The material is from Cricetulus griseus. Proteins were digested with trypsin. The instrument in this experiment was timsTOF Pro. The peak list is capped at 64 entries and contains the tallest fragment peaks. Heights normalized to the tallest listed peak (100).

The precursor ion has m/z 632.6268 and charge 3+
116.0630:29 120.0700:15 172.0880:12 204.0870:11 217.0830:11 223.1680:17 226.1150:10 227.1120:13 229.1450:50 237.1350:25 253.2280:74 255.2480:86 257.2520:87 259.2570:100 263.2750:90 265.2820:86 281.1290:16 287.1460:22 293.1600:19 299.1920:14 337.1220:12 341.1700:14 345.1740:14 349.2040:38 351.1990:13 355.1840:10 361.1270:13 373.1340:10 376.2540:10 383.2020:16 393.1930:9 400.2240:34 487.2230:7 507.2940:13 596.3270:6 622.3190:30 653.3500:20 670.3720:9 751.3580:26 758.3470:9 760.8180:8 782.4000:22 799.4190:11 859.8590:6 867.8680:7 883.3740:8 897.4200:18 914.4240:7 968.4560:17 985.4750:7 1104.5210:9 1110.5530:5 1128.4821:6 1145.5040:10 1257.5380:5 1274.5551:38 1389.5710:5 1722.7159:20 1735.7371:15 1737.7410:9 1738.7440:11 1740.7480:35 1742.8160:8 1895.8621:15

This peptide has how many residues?
Number of residues: 14.

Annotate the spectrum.
- 400.2240: y3
- 670.3720: y6
- 799.4190: y7
- 985.4750: y9
- 1145.5040: y10
- 1274.5551: y11
- 1389.5710: y12
- 760.8180: y13^2
- 376.2540: b1
- 507.2940: b2
- 622.3190: b3
- 751.3580: b4
- 383.2020: y3-NH3
- 596.3270: y5-NH3
- 653.3500: y6-NH3
- 782.4000: y7-NH3
- 897.4200: y8-NH3
- 968.4560: y9-NH3
- 1128.4821: y10-NH3
- 1257.5380: y11-NH3
- 1895.8621: prec
- 373.1340: internal ADEG

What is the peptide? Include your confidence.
{"[+304.2071]-AMDEC[+57.0215]ADEGGRPQR": "near certain, 99%"}

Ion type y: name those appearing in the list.
y3, y6, y7, y9, y10, y11, y12 and y13.

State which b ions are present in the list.
b1, b2, b3 and b4.

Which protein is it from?
Laminin subunit gamma-1 (Lamc1, A0A8C2LYC0), residues 34 to 47.

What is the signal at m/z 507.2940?
The signal at m/z 507.2940 corresponds to b2, namely the first 2 residues (AM), charge 1+.